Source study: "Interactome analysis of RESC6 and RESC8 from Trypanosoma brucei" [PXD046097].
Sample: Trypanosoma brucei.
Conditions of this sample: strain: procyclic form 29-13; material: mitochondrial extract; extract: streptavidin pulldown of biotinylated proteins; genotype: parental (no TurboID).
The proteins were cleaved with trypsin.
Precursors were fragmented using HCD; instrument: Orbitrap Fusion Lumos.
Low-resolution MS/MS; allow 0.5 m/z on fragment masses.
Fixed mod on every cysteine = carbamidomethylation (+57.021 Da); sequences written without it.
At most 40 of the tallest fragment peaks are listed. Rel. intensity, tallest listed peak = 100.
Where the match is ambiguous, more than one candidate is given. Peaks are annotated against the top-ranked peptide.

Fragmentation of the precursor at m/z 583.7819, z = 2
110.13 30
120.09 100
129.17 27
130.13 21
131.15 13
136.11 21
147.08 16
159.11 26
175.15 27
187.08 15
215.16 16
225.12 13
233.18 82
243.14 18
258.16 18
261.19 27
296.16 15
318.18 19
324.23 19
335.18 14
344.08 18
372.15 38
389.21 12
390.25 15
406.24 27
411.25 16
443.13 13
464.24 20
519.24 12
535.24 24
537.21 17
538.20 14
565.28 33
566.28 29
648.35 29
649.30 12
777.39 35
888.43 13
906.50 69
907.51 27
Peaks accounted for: 175.15 [y1], 335.18 [y2], 406.24 [y3], 535.24 [y4], 648.35 [y5], 777.39 [y6], 906.50 [y7], 261.19 [b2], 390.25 [b3], 519.24 [b4], 318.18 [y2-NH3], 888.43 [y7-H2O], 243.14 [b2-H2O], 372.15 [b3-H2O], 233.18 [a2], 389.21 [y3-NH3 or y6++], 649.30 [y5 13C], 907.51 [y7 13C]
Best candidate: FLEELEACR
Confidence: 99%
Calculated monoisotopic mass: 1165.5438 Da
Bonds covered: 7 of 8
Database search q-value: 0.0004
Organism: Trypanosoma brucei
Order not fixed by the main ion series: F1-L2